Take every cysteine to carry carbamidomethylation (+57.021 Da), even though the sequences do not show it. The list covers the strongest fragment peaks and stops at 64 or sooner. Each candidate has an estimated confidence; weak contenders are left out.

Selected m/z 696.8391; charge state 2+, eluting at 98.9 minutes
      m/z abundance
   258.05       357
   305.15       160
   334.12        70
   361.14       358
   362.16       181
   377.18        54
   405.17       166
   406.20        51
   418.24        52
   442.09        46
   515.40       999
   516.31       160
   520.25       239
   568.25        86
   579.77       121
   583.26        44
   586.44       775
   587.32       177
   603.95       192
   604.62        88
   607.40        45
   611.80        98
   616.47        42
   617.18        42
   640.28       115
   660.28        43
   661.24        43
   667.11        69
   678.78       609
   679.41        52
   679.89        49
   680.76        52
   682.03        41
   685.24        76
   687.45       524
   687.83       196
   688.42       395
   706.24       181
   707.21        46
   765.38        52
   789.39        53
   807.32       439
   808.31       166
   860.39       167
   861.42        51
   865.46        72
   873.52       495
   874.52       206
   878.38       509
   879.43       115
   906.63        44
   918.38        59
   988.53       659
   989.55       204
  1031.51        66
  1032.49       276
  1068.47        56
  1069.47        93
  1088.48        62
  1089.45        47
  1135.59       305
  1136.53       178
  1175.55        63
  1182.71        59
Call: DAAFDWTAPLSAK
Estimated probability: 0.99
Modifications: none; Calculated mass: 1391.6721 Da; Precursor mass error: -6.1 ppm; Intensity explained: 69%; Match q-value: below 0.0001; Protein: Enoyl-CoA hydratase (AB1Y20_010437, A0AB34IS93); Location: 261-273; Taxon: Prymnesium parvum; Measured neutral mass: 1391.664 Da; Residues the ladder does not order: D1-A2, A12-K13
Ion assignments: y3 305.15; y4 418.24; y5 515.40; y6 586.44; y7 687.45; y8 873.52; y9 988.53; y10 1135.59; y11(2+) 603.95; b3 258.05; b4 405.17; b5 520.25; b6 706.24; b7 807.32; b8 878.38; b10 1088.48; b11 1175.55; b7-18 789.39; b8-18 860.39; a4 377.18; prec-18(2+) 687.83; b4 isotope 406.20; y5 isotope 516.31; y6 isotope 587.32; b6 isotope 707.21; b7 isotope 808.31; b8-18 isotope 861.42; y8 isotope 874.52; b8 isotope 879.43; y9 isotope 989.55; b10 isotope 1089.45; y10 isotope 1136.53

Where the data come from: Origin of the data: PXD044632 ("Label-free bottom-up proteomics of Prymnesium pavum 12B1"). This one is from Prymnesium parvum. Sample conditions: strain: 12B1; material: lyophilized cell pellet; extract: tryptic peptides (urea/SDS lysate). Digestion protease: trypsin. Instrument and fragmentation method: Orbitrap Fusion, CID. Fragment masses are of low resolution, good to about 0.5 m/z.